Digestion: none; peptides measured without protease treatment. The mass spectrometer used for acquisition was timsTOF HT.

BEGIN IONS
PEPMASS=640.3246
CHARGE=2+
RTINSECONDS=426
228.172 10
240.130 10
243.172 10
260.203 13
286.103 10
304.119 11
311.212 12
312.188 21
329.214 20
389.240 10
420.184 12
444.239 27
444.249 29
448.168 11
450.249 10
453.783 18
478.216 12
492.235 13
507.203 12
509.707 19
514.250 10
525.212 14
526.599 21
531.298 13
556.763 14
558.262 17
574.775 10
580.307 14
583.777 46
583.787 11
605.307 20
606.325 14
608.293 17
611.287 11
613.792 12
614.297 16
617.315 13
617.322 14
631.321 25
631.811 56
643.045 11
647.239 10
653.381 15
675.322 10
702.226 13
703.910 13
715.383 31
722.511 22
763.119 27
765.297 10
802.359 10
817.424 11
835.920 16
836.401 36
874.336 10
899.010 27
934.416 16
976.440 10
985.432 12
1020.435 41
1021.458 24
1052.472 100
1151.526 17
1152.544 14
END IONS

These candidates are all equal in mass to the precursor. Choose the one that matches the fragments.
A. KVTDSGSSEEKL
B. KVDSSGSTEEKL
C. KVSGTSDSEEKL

Best fit: A

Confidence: 0.99
Peaks accounted for:
mz,ion
1052.472,y10
631.811,precursor-NH3 2+
1020.435,b10
836.401,y8
444.249,b4
631.321,precursor-H2O 2+
312.188,b3-NH3
329.214,b3
605.307,y5
1151.526,y11
934.416,y9-NH3
311.212,b3-H2O
389.240,y3
675.322,b7
243.172,y2-NH3
514.250,b5-NH3
574.775,b11 2+
228.172,b2